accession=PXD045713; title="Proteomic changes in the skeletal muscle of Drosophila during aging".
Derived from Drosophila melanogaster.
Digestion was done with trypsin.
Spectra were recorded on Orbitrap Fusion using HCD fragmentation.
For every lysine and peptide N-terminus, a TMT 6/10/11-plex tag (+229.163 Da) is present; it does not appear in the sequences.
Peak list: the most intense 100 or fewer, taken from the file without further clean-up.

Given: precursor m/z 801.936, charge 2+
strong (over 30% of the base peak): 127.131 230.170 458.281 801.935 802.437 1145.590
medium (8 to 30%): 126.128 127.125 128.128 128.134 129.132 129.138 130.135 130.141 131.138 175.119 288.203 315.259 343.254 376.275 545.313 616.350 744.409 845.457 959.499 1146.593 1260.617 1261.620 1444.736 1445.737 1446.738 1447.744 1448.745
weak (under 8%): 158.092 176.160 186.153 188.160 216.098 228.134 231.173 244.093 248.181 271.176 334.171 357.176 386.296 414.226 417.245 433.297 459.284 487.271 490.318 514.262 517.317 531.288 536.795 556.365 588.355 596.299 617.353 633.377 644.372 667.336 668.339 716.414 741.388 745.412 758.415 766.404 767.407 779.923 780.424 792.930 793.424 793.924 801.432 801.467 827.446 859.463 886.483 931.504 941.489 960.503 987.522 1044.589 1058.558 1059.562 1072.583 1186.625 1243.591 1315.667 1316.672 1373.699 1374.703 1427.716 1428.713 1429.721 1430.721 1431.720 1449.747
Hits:
* LDSAQTNLNELR	99%
Modified residues: only the fixed ones | Chemical formula: C64[13C]4H116N19[15N]O24 | Monoisotopic mass: 1601.8576 Da | Share of listed intensity explained: 81% | Residues whose order the peaks leave open: none
What each peak is: y1 175.119, y2 288.203, y3 417.245, y4 531.288, y5 644.372, y6 758.415, y7 859.463, y8 987.522, y9 1058.558, y10 1145.590, y11 1260.617, b1 343.254, b2 458.281, b3 545.313, b4 616.350, b5 744.409, b6 845.457, b7 959.499, b8 1072.583, b9 1186.625, b10 1315.667, y1-NH3 158.092, y2-NH3 271.176, y4-NH3 514.262, y6-NH3 741.388, y11-NH3 1243.591, b6-H2O 827.446, b7-H2O 941.489, a1 315.259, a3 517.317, a4 588.355, a5 716.414, a7 931.504, a8 1044.589, precursor-H2O++ 792.930, precursor-NH3++ 793.424, precursor++ 801.935, TN internal 216.098, NL internal 228.134, NE internal 244.093, LNE internal 357.176, intact tag 230.170, reporter 126.128, reporter 127.125, reporter 127.131, reporter 128.128, reporter 128.134, reporter 129.132, reporter 129.138, reporter 130.135, reporter 130.141, reporter 131.138, intact tag iso1 231.173, b2 iso1 459.284, b4 iso1 617.353, b5 iso1 745.412, precursor-NH3++ iso1 793.924, precursor++ iso1 802.437, b7 iso1 960.503, y9 iso1 1059.562, y10 iso1 1146.593, y11 iso1 1261.620, b10 iso1 1316.672